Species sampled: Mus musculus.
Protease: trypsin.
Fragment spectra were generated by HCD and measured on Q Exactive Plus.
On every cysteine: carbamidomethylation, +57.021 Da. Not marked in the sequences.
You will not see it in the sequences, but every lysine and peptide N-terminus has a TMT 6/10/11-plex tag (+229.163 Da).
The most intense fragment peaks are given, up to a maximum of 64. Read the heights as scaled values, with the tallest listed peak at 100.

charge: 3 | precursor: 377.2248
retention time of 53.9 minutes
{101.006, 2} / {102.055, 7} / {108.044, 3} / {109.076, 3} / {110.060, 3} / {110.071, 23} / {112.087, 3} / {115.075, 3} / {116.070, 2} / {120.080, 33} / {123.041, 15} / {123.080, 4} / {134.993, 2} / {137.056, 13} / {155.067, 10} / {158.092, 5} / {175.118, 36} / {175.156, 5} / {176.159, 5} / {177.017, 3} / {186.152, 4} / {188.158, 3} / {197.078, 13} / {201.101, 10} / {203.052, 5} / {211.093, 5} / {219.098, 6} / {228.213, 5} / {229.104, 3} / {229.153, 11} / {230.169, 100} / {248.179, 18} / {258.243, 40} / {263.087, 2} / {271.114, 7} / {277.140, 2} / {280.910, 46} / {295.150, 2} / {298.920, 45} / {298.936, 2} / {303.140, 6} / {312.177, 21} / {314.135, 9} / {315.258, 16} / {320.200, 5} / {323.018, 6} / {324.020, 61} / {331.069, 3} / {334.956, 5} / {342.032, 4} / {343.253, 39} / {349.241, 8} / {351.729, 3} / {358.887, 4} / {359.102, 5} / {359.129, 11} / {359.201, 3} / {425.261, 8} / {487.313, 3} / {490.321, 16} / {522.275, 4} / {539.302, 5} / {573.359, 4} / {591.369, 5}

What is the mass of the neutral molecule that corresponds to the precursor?
Take the m/z, subtract 1.00728, multiply what remains by 3, and you get 1128.653 Da.

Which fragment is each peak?
175.118	y1
312.177	y2
425.261	y3
539.302	y4
343.253	b1
490.321	b2
591.369	b3
158.092	y1-NH3
295.150	y2-NH3
522.275	y4-NH3
573.359	b3-H2O
315.258	a1
110.071	imm. H
112.087	imm. R-NH3
120.080	imm. F
230.169	cleaved tag

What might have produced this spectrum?
IFTNLHR, 99%